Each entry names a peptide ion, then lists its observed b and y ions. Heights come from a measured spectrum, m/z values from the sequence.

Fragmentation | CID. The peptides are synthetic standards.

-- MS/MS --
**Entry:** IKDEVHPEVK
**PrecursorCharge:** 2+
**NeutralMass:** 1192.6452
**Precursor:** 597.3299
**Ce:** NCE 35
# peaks
242.19/9 b2
246.18/19 y2
293.17/1 b5^2+
357.21/8 b3
361.70/2 b6^2+
375.22/3 y3
419.23/1 y7^2+
472.28/74 y4
474.74/8 b8^2+
476.74/16 y8^2+
486.26/5 b4
524.28/21 b9^2+
540.79/36 y9^2+
585.32/18 b5
609.34/24 y5
708.40/14 y6
722.38/62 b6
819.44/3 b7
837.45/18 y7
948.48/32 b8
952.47/100 y8
1047.55/15 b9
1080.57/1 y9

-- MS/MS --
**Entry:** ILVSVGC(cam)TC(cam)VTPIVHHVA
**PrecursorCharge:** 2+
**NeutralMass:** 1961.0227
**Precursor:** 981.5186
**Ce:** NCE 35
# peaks
326.18/5 y3
326.24/5 b3
413.28/4 b4
463.24/11 y4
512.34/3 b5
562.31/10 y5
566.80/2 y10^2+
569.37/50 b6
617.32/1 y11^2+
675.39/2 y6
697.34/4 y12^2+
725.85/13 y13^2+
729.40/5 b7
772.45/84 y7
775.38/18 y14^2+
818.90/55 y15^2+
818.93/55 b15^2+
830.44/5 b8
868.43/42 y16^2+
873.49/62 y8
887.46/25 b16^2+
924.98/8 y17^2+
936.99/60 b17^2+
972.56/25 y9
990.47/2 b9
1089.54/24 b10
1132.59/26 y10
1190.59/30 b11
1233.64/26 y11
1287.64/2 b12
1393.67/25 y12
1400.73/6 b13
1450.69/100 y13
1499.80/5 b14
1549.76/12 y14
1636.79/25 y15
1636.85/25 b15
1735.86/4 y16
1773.91/1 b16

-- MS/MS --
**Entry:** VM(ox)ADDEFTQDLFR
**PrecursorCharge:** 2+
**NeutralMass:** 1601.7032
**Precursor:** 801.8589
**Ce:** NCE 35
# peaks
247.11/11 b2
318.15/7 b3
322.19/20 y2
390.21/1 y6^2+
433.18/11 b4
435.27/20 y3
528.26/1 y8^2+
548.20/16 b5
550.30/47 y4
643.29/1 y10^2+
677.24/17 b6
678.36/44 y5
752.32/26 y12^2+
779.40/84 y6
824.31/16 b7
925.36/8 b8
926.47/75 y7
1053.42/14 b9
1055.52/33 y8
1168.45/12 b10
1170.54/30 y9
1281.53/11 b11
1285.57/28 y10
1356.61/100 y11
1428.60/10 b12
1503.64/1 y12

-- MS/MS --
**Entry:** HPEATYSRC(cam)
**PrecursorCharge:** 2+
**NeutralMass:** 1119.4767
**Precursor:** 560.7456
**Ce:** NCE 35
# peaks
235.12/36 b2
335.15/2 y2
364.16/1 b3
422.18/3 y3
435.20/1 b4
471.73/11 b8^2+
492.22/100 y8^2+
536.25/4 b5
585.24/3 y4
686.29/9 y5
699.31/1 b6
757.33/16 y6
886.37/45 y7
983.43/16 y8

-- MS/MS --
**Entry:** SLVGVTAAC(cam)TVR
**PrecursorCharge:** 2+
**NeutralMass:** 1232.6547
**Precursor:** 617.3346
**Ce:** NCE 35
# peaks
175.12/1 y1
201.12/7 b2
274.19/9 y2
300.19/9 b3
339.17/16 y6^2+
357.21/14 b4
375.24/11 y3
389.70/2 y7^2+
439.23/3 y8^2+
456.28/43 b5
517.28/46 y10^2+
535.27/33 y4
557.33/19 b6
573.82/7 y11^2+
606.30/47 y5
628.37/7 b7
677.34/37 y6
699.40/18 b8
778.39/100 y7
859.43/7 b9
877.46/10 y8
934.48/48 y9
960.48/8 b10
1033.55/10 y10
1059.55/5 b11

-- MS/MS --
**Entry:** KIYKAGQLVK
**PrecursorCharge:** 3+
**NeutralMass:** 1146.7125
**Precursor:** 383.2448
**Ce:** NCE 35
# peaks
147.11/14 y1
180.14/1 y3^2+
203.13/1 b3^2+
242.19/3 b2
246.18/3 y2
267.18/1 b4^2+
272.68/1 y5^2+
302.69/2 b5^2+
308.19/11 y6^2+
331.21/1 b6^2+
359.27/4 y3
372.24/26 y7^2+
405.25/7 b3
451.78/6 b8^2+
453.77/51 y8^2+
487.32/21 y4
501.31/18 b9^2+
510.32/100 y9^2+
533.34/8 b4
544.35/10 y5
604.38/1 b5
615.38/15 y6
661.40/1 b6
743.48/6 y7
789.46/1 b7
902.55/1 b8
906.54/1 y8

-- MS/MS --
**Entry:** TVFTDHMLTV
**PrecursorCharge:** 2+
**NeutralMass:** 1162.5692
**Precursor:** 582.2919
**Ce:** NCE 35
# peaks
201.12/28 b2
219.13/41 y2
300.66/1 y5^2+
332.22/2 y3
348.19/5 b3
351.17/1 b6^2+
358.18/1 y6^2+
416.69/1 b7^2+
449.24/2 b4
463.26/2 y4
473.23/14 b8^2+
482.23/34 y8^2+
523.75/68 b9^2+
531.77/1 y9^2+
564.27/29 b5
600.32/2 y5
701.33/3 b6
715.34/5 y6
816.39/16 y7
832.37/5 b7
945.45/100 b8
963.46/94 y8
1046.50/24 b9
1062.53/1 y9

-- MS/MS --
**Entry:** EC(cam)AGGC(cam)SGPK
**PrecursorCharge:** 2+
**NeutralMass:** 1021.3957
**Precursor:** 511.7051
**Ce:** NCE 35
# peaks
244.17/23 y2
290.08/9 b2
301.19/18 y3
303.14/2 y6^2+
361.12/5 b3
367.17/20 y8^2+
388.22/28 y4
418.14/5 b4
447.18/10 y9^2+
475.16/6 b5
548.25/34 y5
605.27/48 y6
635.19/3 b6
662.29/100 y7
722.22/2 b7
733.33/74 y8
779.24/1 b8
876.30/1 b9

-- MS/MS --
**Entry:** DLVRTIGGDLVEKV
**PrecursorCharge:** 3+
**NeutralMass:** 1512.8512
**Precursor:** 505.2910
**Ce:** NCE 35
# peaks
188.12/1 y3^2+
229.12/15 b2
237.65/1 y4^2+
246.18/3 y2
293.17/1 b5^2+
294.19/4 y5^2+
328.19/5 b3
349.71/15 b6^2+
351.71/1 y6^2+
375.22/14 y3
378.22/3 b7^2+
380.22/1 y7^2+
406.73/1 b8^2+
408.73/6 y8^2+
464.25/7 b9^2+
465.27/3 y9^2+
474.29/29 y4
484.29/3 b4
515.79/1 y10^2+
520.79/13 b10^2+
570.32/13 b11^2+
585.34/10 b5
587.38/5 y5
593.84/21 y11^2+
634.85/12 b12^2+
643.38/100 y12^2+
698.89/34 b13^2+
702.40/2 y6
755.44/2 b7
759.42/3 y7
812.46/2 b8
816.45/25 y8
927.49/7 b9
929.53/1 y9
1030.58/1 y10
1040.57/3 b10
1139.64/2 b11
1268.68/2 b12

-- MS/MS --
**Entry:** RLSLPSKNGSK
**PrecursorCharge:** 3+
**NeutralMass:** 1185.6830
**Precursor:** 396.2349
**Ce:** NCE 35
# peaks
146.09/1 y3^2+
147.11/12 y1
203.11/1 y4^2+
234.14/2 y2
267.16/2 y5^2+
270.19/4 b2
284.18/3 b5^2+
291.17/5 y3
310.67/1 y6^2+
357.22/28 b3
359.20/84 y7^2+
391.75/1 b7^2+
405.21/15 y4
448.77/6 b8^2+
459.26/4 y9^2+
470.31/100 b4
477.28/6 b9^2+
520.80/51 b10^2+
533.30/10 y5
567.36/1 b5
620.34/18 y6
654.39/11 b6
717.39/13 y7
782.49/2 b7
830.47/1 y8
896.53/1 b8
917.51/1 y9

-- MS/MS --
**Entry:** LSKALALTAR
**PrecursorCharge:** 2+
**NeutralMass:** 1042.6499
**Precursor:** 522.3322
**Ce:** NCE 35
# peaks
175.12/2 y1
201.12/2 b2
246.16/4 y2
266.17/1 y5^2+
329.22/14 b3
347.20/19 y3
349.23/1 b7^2+
358.23/1 y7^2+
399.76/3 b8^2+
400.26/45 b4
422.27/100 y8^2+
460.29/26 y4
465.79/51 y9^2+
513.34/94 b5
531.32/56 y5
584.38/17 b6
644.41/79 y6
697.46/13 b7
715.45/95 y7
798.51/5 b8
843.54/9 y8
869.55/3 b9
930.57/2 y9

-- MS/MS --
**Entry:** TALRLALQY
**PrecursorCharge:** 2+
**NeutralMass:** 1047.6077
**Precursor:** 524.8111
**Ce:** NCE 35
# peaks
173.09/3 b2
182.08/14 y1
286.18/1 b3
310.14/20 y2
370.24/7 b7^2+
423.22/26 y3
434.27/100 b8^2+
438.77/2 y7^2+
442.28/7 b4
474.29/1 y8^2+
494.26/3 y4
555.36/6 b5
607.34/5 y5
626.40/42 b6
739.48/49 b7
763.45/4 y6
867.54/47 b8
876.53/9 y7
947.57/1 y8

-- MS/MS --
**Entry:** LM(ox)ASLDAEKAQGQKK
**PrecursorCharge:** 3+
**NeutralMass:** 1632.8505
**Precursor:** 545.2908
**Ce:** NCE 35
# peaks
202.14/1 y3^2+
230.65/1 y4^2+
261.13/5 b2
275.21/1 y2
330.20/1 y6^2+
332.16/1 b3
394.24/1 y7^2+
403.27/1 y3
419.20/1 b4
458.76/1 y8^2+
460.29/1 y4
488.24/1 b9^2+
494.28/6 y9^2+
523.76/1 b10^2+
532.28/1 b5
551.80/1 y10^2+
587.79/1 b11^2+
588.35/1 y5
608.34/2 y11^2+
616.30/1 b12^2+
647.31/1 b6
651.85/8 y12^2+
659.38/2 y6
680.33/1 b13^2+
687.37/100 y13^2+
718.34/1 b7
744.38/1 b14^2+
760.89/17 y14^2+
787.48/1 y7
847.39/1 b8
916.52/1 y8
975.48/1 b9
987.56/1 y9
1046.52/1 b10
1102.59/1 y10
1174.58/1 b11
1231.60/1 b12
1302.70/1 y12
1359.66/1 b13

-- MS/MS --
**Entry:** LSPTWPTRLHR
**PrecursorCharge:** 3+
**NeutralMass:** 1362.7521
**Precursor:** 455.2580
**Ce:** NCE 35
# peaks
156.59/1 y2^2+
175.12/1 y1
201.12/11 b2
213.13/1 y3^2+
291.19/1 y4^2+
298.18/1 b3
312.18/1 y2
390.24/2 y6^2+
399.22/1 b4
425.26/1 y3
470.26/1 b8^2+
483.28/2 y7^2+
526.80/1 b9^2+
533.80/2 y8^2+
581.36/1 y4
582.33/100 y9^2+
585.30/3 b5
595.33/1 b10^2+
625.84/5 y10^2+
682.36/1 b6
682.41/1 y5
779.46/1 y6